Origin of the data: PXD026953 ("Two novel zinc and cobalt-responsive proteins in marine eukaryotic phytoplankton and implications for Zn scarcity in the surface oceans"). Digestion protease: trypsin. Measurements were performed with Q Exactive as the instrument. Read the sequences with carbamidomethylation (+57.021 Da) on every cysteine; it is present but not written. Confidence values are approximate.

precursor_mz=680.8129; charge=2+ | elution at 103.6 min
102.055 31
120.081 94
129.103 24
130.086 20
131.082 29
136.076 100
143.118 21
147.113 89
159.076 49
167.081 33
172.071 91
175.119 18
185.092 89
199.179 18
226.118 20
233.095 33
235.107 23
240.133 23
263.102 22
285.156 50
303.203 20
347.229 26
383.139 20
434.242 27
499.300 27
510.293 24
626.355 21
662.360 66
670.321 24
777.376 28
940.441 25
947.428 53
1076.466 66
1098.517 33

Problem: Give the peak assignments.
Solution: 136.076 = Imm-Y; 172.071 = b2; 147.113 = y1; 1076.466 = y8; 947.428 = y7; 285.156 = b3; 102.055 = Imm-E; 347.229 = y3; 129.103 = y1-H2O; 510.293 = y4; 670.321 = y5; 130.086 = y1-NH3

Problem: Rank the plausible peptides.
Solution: NGLENYCYSLK (prob. 99%)

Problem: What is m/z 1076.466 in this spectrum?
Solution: m/z 1076.466 is due to y8, that is, the last 8 residues (ENYCYSLK), charge 1+.

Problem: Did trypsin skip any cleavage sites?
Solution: None were missed.

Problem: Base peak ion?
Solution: The annotation at m/z 136.076 is Imm-Y, which stands for the immonium ion of tyrosine.

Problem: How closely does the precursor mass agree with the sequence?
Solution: From the calculated m/z, 680.8137, an error of -1.2 ppm follows.